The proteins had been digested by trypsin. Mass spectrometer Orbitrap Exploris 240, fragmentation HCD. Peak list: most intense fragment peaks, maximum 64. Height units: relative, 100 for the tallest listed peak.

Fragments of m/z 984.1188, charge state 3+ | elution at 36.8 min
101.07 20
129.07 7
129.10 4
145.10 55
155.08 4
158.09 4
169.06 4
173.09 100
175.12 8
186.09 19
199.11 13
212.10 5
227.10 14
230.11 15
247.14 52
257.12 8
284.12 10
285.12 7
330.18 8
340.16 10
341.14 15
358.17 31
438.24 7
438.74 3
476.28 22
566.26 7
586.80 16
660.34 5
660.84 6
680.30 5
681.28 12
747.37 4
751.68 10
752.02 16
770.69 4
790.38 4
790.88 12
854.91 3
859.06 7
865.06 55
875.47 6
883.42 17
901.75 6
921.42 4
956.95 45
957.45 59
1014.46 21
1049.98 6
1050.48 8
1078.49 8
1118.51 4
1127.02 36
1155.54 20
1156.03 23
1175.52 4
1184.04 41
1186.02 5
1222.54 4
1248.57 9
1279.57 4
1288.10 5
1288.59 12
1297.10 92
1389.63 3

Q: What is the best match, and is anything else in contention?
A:
  TAGQPEGGPGADFGQSC[+71.0371]FPAEAGRDTLSR, 90%

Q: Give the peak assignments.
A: 175.12 is y_1; 476.28 is y_4; 875.47 is y_8; 438.24 is y_8 2+; 586.80 is y_11 2+; 660.34 is y_12 2+; 747.37 is y_13 2+; 790.88 is y_14 2+; 854.91 is y_15 2+; 883.42 is y_16 2+; 956.95 is y_17 2+; 1014.46 is y_18 2+; 1049.98 is y_19 2+; 1078.49 is y_20 2+; 1127.02 is y_21 2+; 1155.54 is y_22 2+; 1184.04 is y_23 2+; 1248.57 is y_24 2+; 1297.10 is y_25 2+; 1389.63 is y_27 2+; 173.09 is b_2; 230.11 is b_3; 358.17 is b_4; 158.09 is y_1-NH3; 1118.51 is y_21-NH3 2+; 1175.52 is y_23-NH3 2+; 1288.10 is y_25-H2O 2+; 1288.59 is y_25-NH3 2+; 155.08 is b_2-H2O; 212.10 is b_3-H2O; 340.16 is b_4-H2O; 341.14 is b_4-NH3; 566.26 is b_6-H2O; 680.30 is b_8-H2O; 681.28 is b_8-NH3; 145.10 is a_2; 330.18 is a_4; 129.07 is int(AG); 186.09 is int(GQ); 199.11 is int(PE-CO); 227.10 is int(PE); 257.12 is int(AGQ); 284.12 is int(PEG); 101.07 is imm(Q); 660.84 is y_12 2+ M+1; 957.45 is y_17 2+ M+1; 1050.48 is y_19 2+ M+1

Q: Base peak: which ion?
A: Ion: b_2. m/z: 173.09. Corresponds to the first 2 residues (TA), charge 1+.

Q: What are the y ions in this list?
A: y1, y4, y8, y11, y12, y13, y14, y15, y16, y17, y18, y19, y20, y21, y22, y23, y24, y25 and y27.

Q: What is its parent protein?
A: Ubiquitin carboxyl-terminal hydrolase 10 (USP10, Q14694), residues 238 to 266.